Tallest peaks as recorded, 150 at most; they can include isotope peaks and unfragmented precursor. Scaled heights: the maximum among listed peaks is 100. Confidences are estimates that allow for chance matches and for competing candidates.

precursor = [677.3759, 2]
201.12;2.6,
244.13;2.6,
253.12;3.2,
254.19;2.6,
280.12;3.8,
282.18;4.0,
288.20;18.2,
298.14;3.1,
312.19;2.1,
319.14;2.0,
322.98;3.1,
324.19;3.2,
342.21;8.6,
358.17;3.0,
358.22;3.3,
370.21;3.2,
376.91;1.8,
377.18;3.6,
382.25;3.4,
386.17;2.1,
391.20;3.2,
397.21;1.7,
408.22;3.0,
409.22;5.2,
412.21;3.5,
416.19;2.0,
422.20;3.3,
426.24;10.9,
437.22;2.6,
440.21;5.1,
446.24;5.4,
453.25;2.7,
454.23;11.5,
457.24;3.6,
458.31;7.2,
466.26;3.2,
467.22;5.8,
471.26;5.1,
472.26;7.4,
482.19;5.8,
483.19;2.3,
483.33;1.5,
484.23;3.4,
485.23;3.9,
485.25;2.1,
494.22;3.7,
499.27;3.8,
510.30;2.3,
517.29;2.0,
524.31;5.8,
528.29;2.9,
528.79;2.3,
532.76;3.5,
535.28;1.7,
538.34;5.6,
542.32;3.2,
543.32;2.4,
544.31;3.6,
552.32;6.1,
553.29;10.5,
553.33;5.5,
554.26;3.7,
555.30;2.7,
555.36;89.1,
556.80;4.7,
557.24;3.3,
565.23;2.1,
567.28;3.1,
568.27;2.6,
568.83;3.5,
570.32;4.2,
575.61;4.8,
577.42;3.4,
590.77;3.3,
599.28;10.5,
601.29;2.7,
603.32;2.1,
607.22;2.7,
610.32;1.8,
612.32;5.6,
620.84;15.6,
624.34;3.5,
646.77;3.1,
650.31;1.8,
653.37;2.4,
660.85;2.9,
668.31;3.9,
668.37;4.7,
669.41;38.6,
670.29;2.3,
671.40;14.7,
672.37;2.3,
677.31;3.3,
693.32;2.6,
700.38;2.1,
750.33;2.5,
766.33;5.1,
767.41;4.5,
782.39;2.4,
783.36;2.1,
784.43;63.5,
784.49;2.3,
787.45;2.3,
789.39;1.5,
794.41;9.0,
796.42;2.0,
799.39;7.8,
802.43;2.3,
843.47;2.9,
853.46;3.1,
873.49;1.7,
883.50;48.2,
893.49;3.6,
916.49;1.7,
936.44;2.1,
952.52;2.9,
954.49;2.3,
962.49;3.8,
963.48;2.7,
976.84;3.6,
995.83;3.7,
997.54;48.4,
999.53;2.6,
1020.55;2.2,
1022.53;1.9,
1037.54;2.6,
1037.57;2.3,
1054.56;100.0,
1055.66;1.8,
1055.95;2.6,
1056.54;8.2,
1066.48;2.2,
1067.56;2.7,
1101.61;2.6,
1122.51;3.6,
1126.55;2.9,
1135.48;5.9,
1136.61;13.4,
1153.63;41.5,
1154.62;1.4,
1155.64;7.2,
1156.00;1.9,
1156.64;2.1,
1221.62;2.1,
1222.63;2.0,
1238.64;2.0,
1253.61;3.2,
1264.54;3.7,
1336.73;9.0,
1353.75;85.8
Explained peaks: 288.20 y2, 458.31 y4, 555.36 y5, 669.41 y6, 784.43 y7, 883.50 y8, 997.54 y9, 499.27 y9 2+, 1054.56 y10, 1153.63 y11, 620.84 y12 2+, 201.12 b2, 471.26 b5, 570.32 b6, 799.39 b8, 538.34 y5-NH3, 767.41 y7-NH3, 1037.54 y10-NH3, 1136.61 y11-NH3, 612.32 y12-NH3 2+, 282.18 b3-H2O, 453.25 b5-H2O, 454.23 b5-NH3, 552.32 b6-H2O, 553.29 b6-NH3, 668.31 b7-NH3, 936.44 b10-NH3, 668.37 p-H2O 2+, 1353.75 p, 244.13 int(SVG), 358.17 int(SVGN), 370.21 int(VGNV)
First choice: LSVGNVDNPGILR
Confidence: confident, 99%
Other candidates: n/a
Modified residues: none | Monoisotopic mass: 1352.7412 Da | Precursor mass error: -2.9 ppm | Explained intensity: 62% | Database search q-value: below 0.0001 | Observed mass: 1352.737 Da | Stretches of unproven order: G10-I11, L12-R13

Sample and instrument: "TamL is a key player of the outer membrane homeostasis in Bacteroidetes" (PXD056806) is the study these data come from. Organism(s): Flavobacterium johnsoniae. Conditions of this sample: medium: CYE medium. Proteolysis: trypsin. Instrument of acquisition: timsTOF Pro.